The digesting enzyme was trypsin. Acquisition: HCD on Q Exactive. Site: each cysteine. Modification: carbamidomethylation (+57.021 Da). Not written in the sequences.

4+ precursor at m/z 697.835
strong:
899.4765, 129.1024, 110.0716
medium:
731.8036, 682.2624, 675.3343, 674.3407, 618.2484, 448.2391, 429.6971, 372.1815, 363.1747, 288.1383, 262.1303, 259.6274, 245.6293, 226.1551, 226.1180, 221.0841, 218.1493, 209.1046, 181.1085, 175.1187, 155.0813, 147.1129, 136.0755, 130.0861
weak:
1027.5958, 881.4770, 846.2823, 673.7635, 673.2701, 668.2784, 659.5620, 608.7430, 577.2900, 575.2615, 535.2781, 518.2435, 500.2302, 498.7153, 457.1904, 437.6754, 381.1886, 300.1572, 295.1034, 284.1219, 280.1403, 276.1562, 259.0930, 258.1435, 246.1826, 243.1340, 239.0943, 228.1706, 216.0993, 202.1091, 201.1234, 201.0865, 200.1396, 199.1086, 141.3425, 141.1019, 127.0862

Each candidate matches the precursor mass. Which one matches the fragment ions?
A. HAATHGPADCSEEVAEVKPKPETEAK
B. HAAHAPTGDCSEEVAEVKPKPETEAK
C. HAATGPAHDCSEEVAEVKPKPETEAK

(A)

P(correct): 0.99
Explained peaks:
110.07  immonium H
127.09  internal GP-CO
129.10  y(1)-H2O
130.09  y(1)-NH3
147.11  y(1)
155.08  internal GP
181.11  a(2)
200.14  y(2)-H2O
201.09  internal AE
201.12  y(2)-NH3
209.10  b(2)
218.15  y(2)
226.12  internal GPA
226.16  internal KP
228.17  internal VK
259.09  internal EE
259.63  b(5)^2
262.13  b(3)-H2O
280.14  b(3)
284.12  internal PAD
288.14  b(6)^2
300.16  internal EVA
363.17  b(4)-H2O
372.18  b(8)^2
381.19  b(4)
429.70  b(9)^2
448.24  y(4)
457.19  internal PETE
500.23  b(5)-H2O
518.24  b(5)
575.26  b(6)
577.29  y(5)
608.74  b(12)-H2O^2
673.27  b(13)-H2O^2
674.34  y(6)
682.26  b(13)^2
731.80  b(14)^2
881.48  y(8)-H2O
899.48  y(8)
1027.60  y(9)